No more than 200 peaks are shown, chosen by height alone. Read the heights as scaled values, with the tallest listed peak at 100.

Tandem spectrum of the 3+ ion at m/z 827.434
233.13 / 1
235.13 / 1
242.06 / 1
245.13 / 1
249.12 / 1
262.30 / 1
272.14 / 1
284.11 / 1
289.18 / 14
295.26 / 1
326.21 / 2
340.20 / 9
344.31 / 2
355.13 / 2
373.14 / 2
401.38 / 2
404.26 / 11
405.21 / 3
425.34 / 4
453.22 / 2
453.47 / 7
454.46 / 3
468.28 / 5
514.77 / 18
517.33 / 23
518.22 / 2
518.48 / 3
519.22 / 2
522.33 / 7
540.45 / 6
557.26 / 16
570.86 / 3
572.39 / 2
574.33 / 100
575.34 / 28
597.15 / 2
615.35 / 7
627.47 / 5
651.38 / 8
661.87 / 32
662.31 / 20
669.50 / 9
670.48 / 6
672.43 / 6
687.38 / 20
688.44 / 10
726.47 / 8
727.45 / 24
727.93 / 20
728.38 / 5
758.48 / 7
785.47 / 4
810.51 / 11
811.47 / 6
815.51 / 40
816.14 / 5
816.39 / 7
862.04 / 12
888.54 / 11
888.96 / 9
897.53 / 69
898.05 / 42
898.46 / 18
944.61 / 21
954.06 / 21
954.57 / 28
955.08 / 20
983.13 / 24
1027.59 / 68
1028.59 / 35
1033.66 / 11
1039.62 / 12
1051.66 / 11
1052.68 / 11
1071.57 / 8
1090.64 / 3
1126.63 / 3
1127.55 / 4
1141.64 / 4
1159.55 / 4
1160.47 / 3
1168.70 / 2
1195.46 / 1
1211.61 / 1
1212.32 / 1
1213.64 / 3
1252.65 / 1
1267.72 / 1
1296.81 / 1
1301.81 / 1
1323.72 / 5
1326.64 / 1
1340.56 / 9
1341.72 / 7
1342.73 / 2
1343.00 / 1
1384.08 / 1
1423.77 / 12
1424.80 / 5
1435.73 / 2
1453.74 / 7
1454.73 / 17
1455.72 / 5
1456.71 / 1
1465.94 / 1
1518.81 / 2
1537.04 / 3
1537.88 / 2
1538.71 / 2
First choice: LLILSEGPEVGADEIEGALGLDNR
Confidence: 99%
Not ruled out: none
Molecular formula: C107H178N28O39
Monoisotopic mass: 2479.2806 Da
Backbone bonds with an ion: 16 of 23
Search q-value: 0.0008
Fragment assignments:
mz,ion
289.18,y2
340.20,b3
344.31,y6(2+)
404.26,y3
405.21,y3 M+1
453.47,b4
517.33,y4
518.22,y4 M+1
522.33,b5-18
540.45,b5
557.26,y5-17
574.33,y5
575.34,y5 M+1
669.50,b6
687.38,y6
688.44,y6 M+1
726.47,b7
758.48,y7
815.51,y8
862.04,b17(2+)
888.54,b18-18(2+)
897.53,b18(2+)
944.61,y9
954.06,b19(2+)
1033.66,b10-18
1051.66,b10
1090.64,b11-18
1127.55,y22(2+)
1168.70,y11-18
1423.77,b14
1424.80,b14 M+1

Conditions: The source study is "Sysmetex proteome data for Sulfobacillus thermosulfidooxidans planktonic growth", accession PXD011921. Sample conditions: organism: Sulfobacillus thermosulfidooxidans; strain: DSM 9293; genome: GCF_900176145.1; material: planktonic cells. Digestion protease: trypsin. MS instrument: LTQ Orbitrap Elite. Low-resolution MS/MS; allow 0.5 m/z on fragment masses.